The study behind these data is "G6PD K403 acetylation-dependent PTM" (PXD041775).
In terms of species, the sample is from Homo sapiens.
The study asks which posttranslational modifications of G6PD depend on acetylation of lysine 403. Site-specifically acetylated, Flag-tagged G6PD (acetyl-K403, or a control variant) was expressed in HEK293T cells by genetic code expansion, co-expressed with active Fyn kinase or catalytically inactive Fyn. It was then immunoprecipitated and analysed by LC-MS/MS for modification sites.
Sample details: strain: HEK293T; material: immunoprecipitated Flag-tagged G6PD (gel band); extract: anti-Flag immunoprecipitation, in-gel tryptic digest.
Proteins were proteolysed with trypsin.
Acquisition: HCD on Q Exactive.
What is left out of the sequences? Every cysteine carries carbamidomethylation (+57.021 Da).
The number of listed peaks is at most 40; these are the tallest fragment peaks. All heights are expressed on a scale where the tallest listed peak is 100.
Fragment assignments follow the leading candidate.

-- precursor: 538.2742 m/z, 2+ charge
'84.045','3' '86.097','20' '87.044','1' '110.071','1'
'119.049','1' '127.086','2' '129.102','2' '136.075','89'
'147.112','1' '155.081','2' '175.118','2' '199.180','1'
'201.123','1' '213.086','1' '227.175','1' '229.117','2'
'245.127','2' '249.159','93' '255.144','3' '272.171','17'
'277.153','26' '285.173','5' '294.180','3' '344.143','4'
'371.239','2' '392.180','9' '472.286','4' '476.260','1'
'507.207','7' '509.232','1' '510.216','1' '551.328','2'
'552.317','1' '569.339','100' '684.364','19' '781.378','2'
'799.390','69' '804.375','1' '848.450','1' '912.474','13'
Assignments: 86.097: immonium L/I | 136.075: immonium Y | 175.118: y1 | 201.123: TV internal | 213.086: DP internal | 229.117: LD internal | 249.159: a2 | 255.144: y2-NH3 | 272.171: y2 | 277.153: b2 | 285.173: y5^2 | 344.143: LDD internal | 371.239: y3 | 392.180: b3 | 472.286: y4 | 507.207: b4 | 551.328: y5-H2O | 552.317: y5-NH3 | 569.339: y5 | 684.364: y6 | 781.378: y7-H2O | 799.390: y7 | 804.375: b7 | 912.474: y8
Rank 1: YLDDPTVPR
Match probability: 0.99
Next best: none found
Modifications: none | Intensity explained: 95% | Bond coverage: 8 of 8 | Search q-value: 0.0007 | Protein match: Glucose-6-phosphate 1-dehydrogenase (G6PD, P11413) | Species: Homo sapiens | Cleavage: one end was not made by the enzyme | Order taken from the database: none